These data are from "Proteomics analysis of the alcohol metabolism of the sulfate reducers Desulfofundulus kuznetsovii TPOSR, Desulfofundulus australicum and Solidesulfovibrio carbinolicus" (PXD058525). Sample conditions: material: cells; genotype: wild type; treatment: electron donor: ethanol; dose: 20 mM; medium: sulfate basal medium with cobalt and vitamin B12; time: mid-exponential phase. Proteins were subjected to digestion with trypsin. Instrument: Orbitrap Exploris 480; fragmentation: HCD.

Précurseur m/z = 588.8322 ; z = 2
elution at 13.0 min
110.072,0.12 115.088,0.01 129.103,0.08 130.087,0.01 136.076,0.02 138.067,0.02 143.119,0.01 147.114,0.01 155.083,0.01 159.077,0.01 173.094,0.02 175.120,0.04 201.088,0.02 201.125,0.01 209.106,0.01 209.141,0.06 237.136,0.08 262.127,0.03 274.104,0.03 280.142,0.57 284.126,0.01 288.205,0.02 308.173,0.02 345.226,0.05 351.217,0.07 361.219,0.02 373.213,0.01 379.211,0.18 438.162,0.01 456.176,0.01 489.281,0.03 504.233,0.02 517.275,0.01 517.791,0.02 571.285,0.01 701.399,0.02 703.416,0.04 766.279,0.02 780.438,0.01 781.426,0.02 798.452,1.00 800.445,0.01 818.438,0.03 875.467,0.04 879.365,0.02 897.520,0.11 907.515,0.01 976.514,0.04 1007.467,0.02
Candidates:
  AAHVPLAGDAVR - 0.99
PTMs: none | Molecular formula: C51H85N17O15 | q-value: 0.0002 | From protein: Acetolactate synthase (ilvB, A0A4P6HZ04) | Measured neutral mass: 1175.650 Da | Order taken from the database: L6-A7, G8-D9, A10-V11
Fragment annotation: {"y1": 175.120, "y3": 345.226, "y5": 517.275, "y7": 701.399, "y8": 798.452, "y9": 897.520, "y10^2": 517.791, "b3": 280.142, "b4": 379.211, "y6-NH3": 571.285, "y8-H2O": 780.438, "y8-NH3": 781.426, "a2": 115.088, "a4": 351.217, "int. AH": 209.106, "int. HV-CO": 209.141, "int. HV": 237.136, "int. AHV": 308.173, "H immonium": 110.072}
Another precursor seems to contribute: EATGDLTQVSR [z=2] - b2 201.088, y3 361.219, y4 489.281, y6 703.416, y7 818.438, y8 875.467, y9 976.514